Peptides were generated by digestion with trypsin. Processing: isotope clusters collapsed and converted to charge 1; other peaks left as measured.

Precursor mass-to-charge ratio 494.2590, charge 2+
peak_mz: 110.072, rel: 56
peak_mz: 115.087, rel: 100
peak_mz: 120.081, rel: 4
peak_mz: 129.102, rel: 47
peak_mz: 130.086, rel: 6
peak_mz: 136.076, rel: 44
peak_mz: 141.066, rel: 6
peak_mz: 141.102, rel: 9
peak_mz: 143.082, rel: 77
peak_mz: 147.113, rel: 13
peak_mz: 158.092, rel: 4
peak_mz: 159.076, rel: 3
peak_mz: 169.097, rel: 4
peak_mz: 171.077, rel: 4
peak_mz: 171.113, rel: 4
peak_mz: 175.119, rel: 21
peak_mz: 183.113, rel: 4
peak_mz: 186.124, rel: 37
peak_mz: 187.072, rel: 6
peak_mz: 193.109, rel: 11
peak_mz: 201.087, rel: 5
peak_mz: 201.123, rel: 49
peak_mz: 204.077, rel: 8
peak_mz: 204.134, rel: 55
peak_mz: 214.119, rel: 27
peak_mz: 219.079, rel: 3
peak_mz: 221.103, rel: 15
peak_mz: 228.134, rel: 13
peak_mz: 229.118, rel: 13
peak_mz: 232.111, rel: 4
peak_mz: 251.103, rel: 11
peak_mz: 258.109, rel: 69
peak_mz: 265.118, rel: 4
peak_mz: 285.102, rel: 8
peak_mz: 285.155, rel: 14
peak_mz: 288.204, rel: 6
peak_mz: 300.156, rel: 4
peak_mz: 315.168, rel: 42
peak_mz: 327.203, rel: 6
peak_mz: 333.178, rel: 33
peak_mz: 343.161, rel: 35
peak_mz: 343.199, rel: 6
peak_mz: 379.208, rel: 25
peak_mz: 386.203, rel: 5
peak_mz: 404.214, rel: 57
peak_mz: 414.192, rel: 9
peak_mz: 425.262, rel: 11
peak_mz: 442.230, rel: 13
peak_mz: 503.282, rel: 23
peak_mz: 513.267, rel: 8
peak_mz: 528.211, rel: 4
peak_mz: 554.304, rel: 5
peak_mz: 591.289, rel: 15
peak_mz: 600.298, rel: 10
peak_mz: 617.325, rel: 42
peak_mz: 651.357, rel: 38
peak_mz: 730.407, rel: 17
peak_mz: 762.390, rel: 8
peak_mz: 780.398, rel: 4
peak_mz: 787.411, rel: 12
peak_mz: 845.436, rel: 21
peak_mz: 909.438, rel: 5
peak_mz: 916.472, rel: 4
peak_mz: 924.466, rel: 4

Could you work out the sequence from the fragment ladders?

The precursor is at m/z 494.2590, its charge is 2+, and its neutral mass is 986.503 Da.

Beginning at water plus a proton (19.018), read the y ions from the C-terminus:
y1 147.113: +128.095 = K
y2 204.134: +57.021 = G
y3 333.178: +129.044 = E
y4 404.214: +71.036 = A
y5 503.282: +99.068 = V
y6 617.325: +114.043 = N
y7 730.407: +113.082 = L/I
y8 845.436: +115.029 = D
y9 916.472: +71.036 = A
Taking the last y ion from MH+ leaves 71.04 = A

b-ion series, N-terminus onward, starting at 1.007 (a proton):
b2 143.082: +142.075 = maybe A + A
b3 258.109: +115.027 = D

So the match is AADINVAEGK, and its mass works out to 986.503 Da. The ladders do not distinguish L from I.

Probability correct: 99%
Peak labels: a2 = 115.087 | y1-18 = 129.102 | y1-17 = 130.086 | b2 = 143.082 | y1 = 147.113 | internal-AD-28 = 159.076 | internal-VA = 171.113 | y2-18 = 186.124 | internal-AD = 187.072 | internal-AE = 201.087 | internal-DI-28 = 201.123 | y2 = 204.134 | internal-NV = 214.119 | internal-IN = 228.134 | internal-DI = 229.118 | b3 = 258.109 | internal-NVA = 285.155 | internal-ADI = 300.156 | y3-18 = 315.168 | internal-INV = 327.203 | y3 = 333.178 | internal-DIN = 343.161 | y4-18 = 386.203 | y4 = 404.214 | internal-DINV = 442.230 | y5 = 503.282 | y6-17 = 600.298 | y6 = 617.325 | y7 = 730.407 | y8 = 845.436 | y9 = 916.472